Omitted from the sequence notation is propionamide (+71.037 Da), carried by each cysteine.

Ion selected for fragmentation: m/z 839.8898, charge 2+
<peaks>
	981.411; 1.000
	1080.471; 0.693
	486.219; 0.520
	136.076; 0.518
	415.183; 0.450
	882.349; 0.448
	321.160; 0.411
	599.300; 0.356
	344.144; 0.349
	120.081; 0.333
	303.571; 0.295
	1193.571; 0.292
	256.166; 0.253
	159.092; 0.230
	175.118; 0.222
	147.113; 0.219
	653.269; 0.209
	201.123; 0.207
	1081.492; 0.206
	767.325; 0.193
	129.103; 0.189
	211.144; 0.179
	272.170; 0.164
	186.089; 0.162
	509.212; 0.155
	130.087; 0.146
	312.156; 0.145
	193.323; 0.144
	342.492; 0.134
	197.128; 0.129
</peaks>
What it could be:
1) DDIAALVVDNGSGMCK [firm]
Formula: C68H115N19O26S2
Calculated mass: 1677.7702 Da
Intensity explained: 66%
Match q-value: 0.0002
Protein match: Actin, cytoplasmic 1 (ACTB, P60712)
Specificity: one end was not made by the enzyme
Stretches of unproven order: D1-I3, G11-S12, G13-M14
Peak assignments: 129.103 y1-H2O; 130.087 y1-NH3; 147.113 y1; 256.166 int(IAA); 321.160 y2; 344.144 b3; 415.183 b4; 486.219 b5; 509.212 y4; 599.300 b6; 653.269 y6; 767.325 y7; 882.349 y8; 981.411 y9; 1080.471 y10; 1193.571 y11

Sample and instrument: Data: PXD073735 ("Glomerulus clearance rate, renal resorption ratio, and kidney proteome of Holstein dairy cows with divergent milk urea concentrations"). The biological source of the sample is Bos taurus. Sample details: strain: German Holstein; material: kidney cortex and medulla; medium: total mixed ration, 15% crude protein. The enzyme used for digestion was trypsin. The mass spectrometer used for acquisition was Q Exactive HF.